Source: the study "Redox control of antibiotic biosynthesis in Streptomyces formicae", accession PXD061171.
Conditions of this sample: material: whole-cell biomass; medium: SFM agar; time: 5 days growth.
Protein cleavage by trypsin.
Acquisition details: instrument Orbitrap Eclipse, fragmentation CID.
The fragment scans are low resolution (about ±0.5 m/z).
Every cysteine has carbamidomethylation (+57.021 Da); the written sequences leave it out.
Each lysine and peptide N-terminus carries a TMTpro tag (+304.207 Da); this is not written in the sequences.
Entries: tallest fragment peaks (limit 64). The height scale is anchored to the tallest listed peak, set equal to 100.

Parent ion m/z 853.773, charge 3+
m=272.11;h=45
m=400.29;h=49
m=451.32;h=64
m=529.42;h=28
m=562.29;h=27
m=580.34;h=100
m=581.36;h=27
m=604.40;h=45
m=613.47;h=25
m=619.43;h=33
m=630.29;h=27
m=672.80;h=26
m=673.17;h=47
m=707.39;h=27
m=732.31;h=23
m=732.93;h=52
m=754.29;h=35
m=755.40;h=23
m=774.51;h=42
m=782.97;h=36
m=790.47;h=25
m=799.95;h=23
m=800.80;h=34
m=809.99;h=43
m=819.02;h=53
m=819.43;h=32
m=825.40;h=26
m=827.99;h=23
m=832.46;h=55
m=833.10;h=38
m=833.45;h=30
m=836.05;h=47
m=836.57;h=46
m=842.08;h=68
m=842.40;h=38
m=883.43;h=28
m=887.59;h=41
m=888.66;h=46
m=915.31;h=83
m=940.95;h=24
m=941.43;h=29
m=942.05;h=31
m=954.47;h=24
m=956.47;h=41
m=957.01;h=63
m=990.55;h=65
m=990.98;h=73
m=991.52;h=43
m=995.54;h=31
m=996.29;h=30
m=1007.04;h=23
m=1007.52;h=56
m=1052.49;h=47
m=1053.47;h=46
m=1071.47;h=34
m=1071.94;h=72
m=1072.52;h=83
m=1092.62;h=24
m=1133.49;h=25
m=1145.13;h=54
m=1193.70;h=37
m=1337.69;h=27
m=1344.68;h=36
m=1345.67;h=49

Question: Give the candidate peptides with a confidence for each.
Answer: WLGLLGGDLDYGYTTTEQPR - 99%

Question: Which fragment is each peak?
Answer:
272.11,y(2)
400.29,y(3)
529.42,y(4)
630.29,y(5)
832.46,y(7)
995.54,y(8)
1052.49,y(9)
604.40,b(2)
774.51,b(4)
887.59,b(5)
1344.68,b(10)
673.17,b(10)^2
754.29,b(11)^2
782.97,b(12)^2
915.31,b(14)^2
827.99,y(15)-H2O^2
940.95,y(17)-H2O^2
956.47,b(15)-H2O^2
1007.04,b(16)-H2O^2